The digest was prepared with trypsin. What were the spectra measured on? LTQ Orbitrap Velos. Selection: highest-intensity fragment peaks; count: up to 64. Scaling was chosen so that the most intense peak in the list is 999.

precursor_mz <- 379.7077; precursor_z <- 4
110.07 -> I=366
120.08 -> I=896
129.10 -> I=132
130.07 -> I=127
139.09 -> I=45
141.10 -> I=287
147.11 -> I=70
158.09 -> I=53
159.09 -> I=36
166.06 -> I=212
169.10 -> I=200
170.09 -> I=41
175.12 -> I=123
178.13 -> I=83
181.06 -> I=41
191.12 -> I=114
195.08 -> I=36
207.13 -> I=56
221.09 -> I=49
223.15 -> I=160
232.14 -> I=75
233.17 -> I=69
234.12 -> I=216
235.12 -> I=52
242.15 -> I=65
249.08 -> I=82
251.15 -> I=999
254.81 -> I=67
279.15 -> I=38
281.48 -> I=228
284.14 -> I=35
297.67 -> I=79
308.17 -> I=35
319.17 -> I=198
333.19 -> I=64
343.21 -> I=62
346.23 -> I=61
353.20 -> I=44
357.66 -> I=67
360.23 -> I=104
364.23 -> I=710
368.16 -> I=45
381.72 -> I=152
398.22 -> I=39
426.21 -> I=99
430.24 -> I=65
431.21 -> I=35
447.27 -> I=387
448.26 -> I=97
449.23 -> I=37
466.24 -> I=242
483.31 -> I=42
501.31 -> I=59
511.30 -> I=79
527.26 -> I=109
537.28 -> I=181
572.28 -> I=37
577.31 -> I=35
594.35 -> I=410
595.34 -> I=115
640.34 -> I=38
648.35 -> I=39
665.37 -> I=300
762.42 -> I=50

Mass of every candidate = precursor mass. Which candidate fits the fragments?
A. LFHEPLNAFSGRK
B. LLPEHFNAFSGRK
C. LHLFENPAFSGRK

LHLFENPAFSGRK (C).

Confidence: 99%
Peak annotations:
110.07  immonium H
120.08  immonium F
141.10  int PA-CO
147.11  y1
169.10  int PA
223.15  a2
251.15  b2
254.81  y7+++
297.67  y5++
333.19  y6++
343.21  y3-NH3
346.23  b3-H2O
360.23  y3
364.23  b3
381.72  y7++
398.22  int HLF
430.24  y4-NH3
447.27  y4
483.31  a4
511.30  b4
527.26  int HLFE
577.31  y5-NH3
640.34  b5
648.35  y6-NH3
665.37  y6
762.42  y7